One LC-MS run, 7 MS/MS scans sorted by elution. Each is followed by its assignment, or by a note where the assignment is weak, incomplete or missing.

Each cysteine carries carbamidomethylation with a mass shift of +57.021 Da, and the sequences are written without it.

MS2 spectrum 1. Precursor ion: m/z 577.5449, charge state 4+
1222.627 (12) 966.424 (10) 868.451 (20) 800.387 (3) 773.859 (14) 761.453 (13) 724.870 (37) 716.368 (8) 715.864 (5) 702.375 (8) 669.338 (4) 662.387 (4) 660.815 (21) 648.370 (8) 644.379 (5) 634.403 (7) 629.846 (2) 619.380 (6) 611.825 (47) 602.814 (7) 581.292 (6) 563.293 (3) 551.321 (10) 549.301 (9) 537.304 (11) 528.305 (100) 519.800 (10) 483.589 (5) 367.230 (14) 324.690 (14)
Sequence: VPKPEPIPEPKEPS[+79.9663]PEKNSK
How sure: 0.85
Modifications: phosphorylation on S14; Bond coverage: 6 of 19; Species: Homo sapiens
Fragment assignments:
611.825  y11-H3PO4++
724.870  y13-H3PO4++
660.815  y11++
868.451  y8-H3PO4
773.859  y13++
324.690  b6++
761.453  b7
1222.627  y11-H3PO4
551.321  b5
966.424  y8
549.301  internal PKPEP
702.375  y6
648.370  b6
581.292  internal PEPKE
662.387  internal PKPEPI
563.293  y10-H3PO4++

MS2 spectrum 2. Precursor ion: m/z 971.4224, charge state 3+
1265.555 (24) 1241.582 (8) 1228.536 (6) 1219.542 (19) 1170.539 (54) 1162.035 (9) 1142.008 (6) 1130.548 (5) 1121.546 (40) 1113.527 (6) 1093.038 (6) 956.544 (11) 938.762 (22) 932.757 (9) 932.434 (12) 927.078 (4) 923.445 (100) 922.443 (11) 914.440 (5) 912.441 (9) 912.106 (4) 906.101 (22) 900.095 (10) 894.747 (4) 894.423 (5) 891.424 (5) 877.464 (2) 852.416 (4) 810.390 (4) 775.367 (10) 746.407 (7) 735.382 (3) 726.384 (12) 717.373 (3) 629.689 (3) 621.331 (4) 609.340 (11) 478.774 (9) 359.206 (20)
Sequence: SGSGSVGNGSSRYS[+79.9663]PSQNS[+79.9663]PIHHIPSR
How sure: 0.55
Other candidates: SGSGSVGNGSSRYS[+79.9663]PS[+79.9663]QNSPIHHIPSR 0.15; SGSGSVGNGSS[+79.9663]RYSPSQNS[+79.9663]PIHHIPSR 0.05; SGSGSVGNGS[+79.9663]SRYSPSQNS[+79.9663]PIHHIPSR 0.05
Positional isomers that this scan does not fully resolve.
Fragment assignments (top candidate):
1170.539  y21-H3PO4++
1265.555  b14-H3PO4
938.762  precursor-H3PO4+++
359.206  y3
1219.542  y21++
726.384  y13-H3PO4++
609.340  y5
956.544  y8
775.367  y13++
478.774  y8++
746.407  y6
1228.536  b24-H3PO4++
1142.008  y20-H3PO4++
891.424  y15-H3PO4++

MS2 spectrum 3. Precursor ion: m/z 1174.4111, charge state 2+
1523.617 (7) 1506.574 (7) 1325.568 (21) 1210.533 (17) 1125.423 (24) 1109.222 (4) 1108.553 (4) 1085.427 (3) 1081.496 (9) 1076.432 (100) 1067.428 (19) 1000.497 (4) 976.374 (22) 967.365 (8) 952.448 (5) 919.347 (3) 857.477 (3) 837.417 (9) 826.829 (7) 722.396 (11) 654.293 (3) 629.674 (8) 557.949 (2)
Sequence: SLDS[+79.9663]DES[+79.9663]EDEEDDYQQKR
How sure: 0.40
Other candidates: S[+79.9663]LDSDES[+79.9663]EDEEDDYQQKR 0.40; S[+79.9663]LDS[+79.9663]DESEDEEDDYQQKR 0.10
Positional isomers that this scan does not fully resolve.
Species: Homo sapiens
Fragment assignments (top candidate):
1125.423  precursor-H3PO4++
1325.568  y10
1210.533  y9
722.396  y5
1081.496  y8
837.417  y6
1523.617  y12-H3PO4
826.829  y13-H3PO4++
952.448  y7

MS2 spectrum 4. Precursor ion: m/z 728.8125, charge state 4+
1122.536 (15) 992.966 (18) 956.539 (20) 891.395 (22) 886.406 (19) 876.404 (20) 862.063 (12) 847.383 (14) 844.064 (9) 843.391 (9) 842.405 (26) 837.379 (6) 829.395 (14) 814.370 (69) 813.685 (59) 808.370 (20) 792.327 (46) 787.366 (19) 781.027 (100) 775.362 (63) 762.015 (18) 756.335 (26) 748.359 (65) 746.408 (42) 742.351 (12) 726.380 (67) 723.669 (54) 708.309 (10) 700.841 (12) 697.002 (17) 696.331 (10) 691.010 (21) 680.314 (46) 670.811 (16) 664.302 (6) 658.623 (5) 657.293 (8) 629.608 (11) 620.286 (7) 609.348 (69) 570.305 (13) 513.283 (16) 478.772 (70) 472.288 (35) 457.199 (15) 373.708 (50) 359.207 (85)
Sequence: SGSGSVGNGSSRYS[+79.9663]PSQNS[+79.9663]PIHHIPSR
How sure: 0.40
Other candidates: SGSGS[+79.9663]VGNGSSRYSPSQNS[+79.9663]PIHHIPSR 0.15; SGS[+79.9663]GSVGNGSSRYSPSQNS[+79.9663]PIHHIPSR 0.10; S[+79.9663]GSGSVGNGSSRYSPSQNS[+79.9663]PIHHIPSR 0.10
Positional isomers that this scan does not fully resolve.
Fragment assignments (top candidate):
359.207  y3
478.772  y8++
609.348  y5
726.380  y13-H3PO4++
775.362  y13++
373.708  y6++
746.408  y6
472.288  y4
756.335  y19+++
891.395  y15-H3PO4++
956.539  y8
513.283  y9-H3PO4++
457.199  b6-H2O
570.305  y10-H3PO4++
708.309  y17+++

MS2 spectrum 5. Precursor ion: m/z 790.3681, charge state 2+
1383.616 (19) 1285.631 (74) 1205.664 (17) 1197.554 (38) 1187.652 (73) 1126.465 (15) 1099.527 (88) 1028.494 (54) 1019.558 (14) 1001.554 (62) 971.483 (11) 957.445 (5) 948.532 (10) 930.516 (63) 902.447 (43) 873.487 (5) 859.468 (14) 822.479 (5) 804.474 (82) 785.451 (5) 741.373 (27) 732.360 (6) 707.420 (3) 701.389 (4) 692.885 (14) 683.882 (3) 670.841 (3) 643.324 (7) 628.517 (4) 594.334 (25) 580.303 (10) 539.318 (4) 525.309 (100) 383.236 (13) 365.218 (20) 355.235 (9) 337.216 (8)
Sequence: IT[+79.9663]KEAGSVS[+79.9663]LRMK
How sure: 0.40
Other candidates: IT[+79.9663]KEAGS[+79.9663]VSLRMK 0.20
Positional isomers that this scan does not fully resolve.
Fragment assignments (top candidate):
525.309  b5-H3PO4
1285.631  y11
1187.652  y11-H3PO4
930.516  y9-H3PO4
1028.494  y9
741.373  precursor-H3PO4++
594.334  y11-H3PO4++
859.468  y8-H3PO4
643.324  y11++
957.445  y8

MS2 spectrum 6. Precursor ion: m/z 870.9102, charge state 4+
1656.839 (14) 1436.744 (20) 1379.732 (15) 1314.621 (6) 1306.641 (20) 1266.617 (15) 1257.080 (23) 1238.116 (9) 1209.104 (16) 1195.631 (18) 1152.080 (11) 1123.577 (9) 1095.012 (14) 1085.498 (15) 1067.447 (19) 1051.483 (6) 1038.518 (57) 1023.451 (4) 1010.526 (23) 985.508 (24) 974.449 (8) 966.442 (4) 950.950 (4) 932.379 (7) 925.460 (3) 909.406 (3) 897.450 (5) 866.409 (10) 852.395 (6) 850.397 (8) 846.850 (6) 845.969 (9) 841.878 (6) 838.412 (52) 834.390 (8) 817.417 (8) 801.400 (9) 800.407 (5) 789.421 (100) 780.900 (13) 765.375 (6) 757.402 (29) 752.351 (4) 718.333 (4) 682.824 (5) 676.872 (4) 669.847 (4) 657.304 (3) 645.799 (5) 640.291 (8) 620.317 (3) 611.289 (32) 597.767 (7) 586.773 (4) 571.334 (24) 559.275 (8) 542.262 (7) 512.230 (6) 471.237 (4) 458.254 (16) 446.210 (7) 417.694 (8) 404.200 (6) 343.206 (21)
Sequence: RNEAAS[+79.9663]PGSGGGGGGLGPGAHGYGPSPIDLWLDAPR
How sure: 0.95
Other candidates: RNEAASPGS[+79.9663]GGGGGGLGPGAHGYGPSPIDLWLDAPR 0.05
Positional isomers that this scan does not fully resolve.
Modifications: phosphorylation on S6; Bond coverage: 15 of 35; Species: Homo sapiens
Fragment assignments (top candidate):
1038.518  y20++
611.289  b6-H3PO4
757.402  y6
985.508  y8
1257.080  b29-H3PO4++
343.206  y3
1436.744  y13
1195.631  y10
1209.104  y25++
1379.732  y12
1656.839  y15
1152.080  y23++
866.409  precursor-H2O++++
1123.577  y22++
597.767  b15-H3PO4++
542.262  b5
932.379  b9-H2O
765.375  b8-H3PO4
852.395  b9-H3PO4
512.230  b12-H3PO4++
897.450  y16++
682.824  b17-H3PO4++
800.407  y14++
471.237  b4
966.442  b11-H3PO4
1023.451  b12-H3PO4
909.406  b10-H3PO4

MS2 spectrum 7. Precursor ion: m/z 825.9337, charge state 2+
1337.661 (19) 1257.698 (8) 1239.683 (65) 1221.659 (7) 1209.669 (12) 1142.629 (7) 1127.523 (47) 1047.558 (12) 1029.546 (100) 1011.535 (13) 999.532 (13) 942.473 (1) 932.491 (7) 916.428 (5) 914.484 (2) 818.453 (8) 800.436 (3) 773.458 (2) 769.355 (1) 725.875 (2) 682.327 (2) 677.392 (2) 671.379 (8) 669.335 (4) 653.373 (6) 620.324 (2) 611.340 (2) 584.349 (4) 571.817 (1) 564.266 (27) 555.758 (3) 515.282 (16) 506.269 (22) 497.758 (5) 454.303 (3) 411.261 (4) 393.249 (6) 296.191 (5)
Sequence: ISLPLPNFSS[+79.9663]LNLR
How sure: 0.95
Modifications: phosphorylation on S10; Bond coverage: 7 of 13; Species: Homo sapiens
Fragment assignments:
1029.546  y9-H3PO4
1239.683  y11-H3PO4
1127.523  y9
564.266  y9++
1337.661  y11
515.282  y9-H3PO4++
671.379  y6-H3PO4
818.453  y7-H3PO4
1142.629  y10-H3PO4
932.491  y8-H3PO4
393.249  b4-H2O
916.428  y7
411.261  b4
669.335  y11++
584.349  y5-H3PO4
555.758  y9-NH3++
682.327  y5
725.875  y12++
571.817  y10-H3PO4++
769.355  y6

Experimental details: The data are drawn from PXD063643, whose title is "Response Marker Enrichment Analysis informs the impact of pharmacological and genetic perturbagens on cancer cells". Taxon: Homo sapiens. The sample: strain: P31/FUJ; material: acute myeloid leukaemia cell line cells; health: acute myeloid leukaemia; treatment: cytarabine; dose: 2 µM; time: 24 h; extract: phosphopeptide enrichment (TiO2). The sample was digested using trypsin. Instrument: Q Exactive.